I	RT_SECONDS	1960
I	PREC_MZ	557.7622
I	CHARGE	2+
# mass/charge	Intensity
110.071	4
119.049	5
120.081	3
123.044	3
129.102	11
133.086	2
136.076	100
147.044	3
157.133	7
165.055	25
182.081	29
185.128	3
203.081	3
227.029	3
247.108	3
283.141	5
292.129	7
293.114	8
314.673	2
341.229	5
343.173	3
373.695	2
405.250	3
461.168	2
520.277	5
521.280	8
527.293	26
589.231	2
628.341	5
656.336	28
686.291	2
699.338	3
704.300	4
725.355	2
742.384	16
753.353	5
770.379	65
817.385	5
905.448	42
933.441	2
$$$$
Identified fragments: 136.076 = immonium Y, 157.133 = a2, 182.081 = y1, 185.128 = b2, 341.229 = b3, 343.173 = int RAD, 527.293 = b5, 628.341 = a6, 656.336 = b6, 742.384 = a7, 753.353 = b7-NH3, 770.379 = b7, 905.448 = a8, 933.441 = b8
Best match: ALRADENYY (confidence 0.99)
Mods: none; Molecular formula: C49H71N13O17; Matched intensity: 73%; Bond coverage: 6 of 8; From protein: Tyrosine-protein kinase SYK (SYK, P43405); Organism: Homo sapiens; Observed mass: 1113.510 Da

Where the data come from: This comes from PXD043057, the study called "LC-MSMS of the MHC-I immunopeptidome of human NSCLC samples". Biological source: Homo sapiens. Sample details: material: lung tumor tissue; clinical group: non-small cell lung carcinoma; extract: MHC class I immunoprecipitation (W6/32), eluted peptides. Protease: none. Run on orbitrap.